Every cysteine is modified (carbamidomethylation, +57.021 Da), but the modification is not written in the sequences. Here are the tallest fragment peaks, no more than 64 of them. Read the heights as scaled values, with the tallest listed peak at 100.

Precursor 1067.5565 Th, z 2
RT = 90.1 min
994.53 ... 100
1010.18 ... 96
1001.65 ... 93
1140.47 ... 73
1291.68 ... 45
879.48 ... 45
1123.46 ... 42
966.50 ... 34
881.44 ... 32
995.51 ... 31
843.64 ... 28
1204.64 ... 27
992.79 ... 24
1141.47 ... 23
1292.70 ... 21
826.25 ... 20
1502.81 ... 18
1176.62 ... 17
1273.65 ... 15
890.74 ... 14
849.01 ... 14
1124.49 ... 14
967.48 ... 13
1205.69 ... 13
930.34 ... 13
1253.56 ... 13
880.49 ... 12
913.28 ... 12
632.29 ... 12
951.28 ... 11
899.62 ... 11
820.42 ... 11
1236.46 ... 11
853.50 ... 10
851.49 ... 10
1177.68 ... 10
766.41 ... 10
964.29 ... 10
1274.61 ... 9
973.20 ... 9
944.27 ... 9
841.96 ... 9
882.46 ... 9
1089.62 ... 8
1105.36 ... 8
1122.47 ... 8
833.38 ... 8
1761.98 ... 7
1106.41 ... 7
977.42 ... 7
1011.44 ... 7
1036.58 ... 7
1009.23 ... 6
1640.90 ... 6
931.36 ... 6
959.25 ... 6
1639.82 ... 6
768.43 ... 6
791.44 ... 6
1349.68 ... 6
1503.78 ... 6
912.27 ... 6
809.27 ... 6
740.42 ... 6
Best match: DTRPAQVILPLSPNHGTFGN (confidence 99%)
Chemical formula: C94H148N28O29
Precursor error: +0.8 ppm
Cleavages seen: 14 of 19
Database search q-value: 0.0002
Species: Schizosaccharomyces pombe
Measured neutral mass: 2133.098 Da
Stretches of unproven order: T2-R3, A5-V7, P10-L11, P13-N14
Annotated peaks:
994.53 ... 100 "b9+"
1010.18 ... 96 "y19++"
1001.65 ... 93 "b19++"
1140.47 ... 73 "y11+"
1291.68 ... 45 "b12+"
879.48 ... 45 "unassigned"
1123.46 ... 42 "y11-NH3+"
966.50 ... 34 "a9+"
881.44 ... 32 "b8+"
995.51 ... 31 "b9+ iso1"
843.64 ... 28 "unassigned"
1204.64 ... 27 "b11+"
992.79 ... 24 "unassigned"
1141.47 ... 23 "y11+ iso1"
1292.70 ... 21 "b12+ iso1"
826.25 ... 20 "y8-NH3+"
1502.81 ... 18 "b14+"
1176.62 ... 17 "a11+"
1273.65 ... 15 "b12-H2O+"
890.74 ... 14 "unassigned"
849.01 ... 14 "b16++"
1124.49 ... 14 "y11-NH3+ iso1"
967.48 ... 13 "unassigned"
1205.69 ... 13 "b11+ iso1"
930.34 ... 13 "y9+"
1253.56 ... 13 "y12+"
880.49 ... 12 "unassigned"
913.28 ... 12 "y9-NH3+"
632.29 ... 12 "y6+"
951.28 ... 11 "unassigned"
899.62 ... 11 "b17++"
820.42 ... 11 "b15++"
1236.46 ... 11 "y12-NH3+"
853.50 ... 10 "a8+"
851.49 ... 10 "unassigned"
1177.68 ... 10 "unassigned"
766.41 ... 10 "unassigned"
964.29 ... 10 "unassigned"
1274.61 ... 9 "b12-H2O+ iso1"
973.20 ... 9 "b18++"
944.27 ... 9 "unassigned"
841.96 ... 9 "unassigned"
882.46 ... 9 "b8+ iso1"
1089.62 ... 8 "unassigned"
1105.36 ... 8 "unassigned"
1122.47 ... 8 "y11-H2O+"
833.38 ... 8 "y16++"
1761.98 ... 7 "y17+"
1106.41 ... 7 "unassigned"
977.42 ... 7 "b9-NH3+"
1011.44 ... 7 "unassigned"
1036.58 ... 7 "unassigned"
1009.23 ... 6 "unassigned"
1640.90 ... 6 "b15+ iso1"
931.36 ... 6 "y9+ iso1"
959.25 ... 6 "unassigned"
1639.82 ... 6 "b15+"
768.43 ... 6 "b7+"
791.44 ... 6 "unassigned"
1349.68 ... 6 "y13-NH3+"
1503.78 ... 6 "b14+ iso1"
912.27 ... 6 "y9-H2O+"
809.27 ... 6 "unassigned"
740.42 ... 6 "a7+"

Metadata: Origin (species): Schizosaccharomyces pombe OY26. Proteins were subjected to digestion with Asp-N. Instrument = LTQ Orbitrap Elite; fragmentation = CID. Fragment tolerance: 0.5 m/z.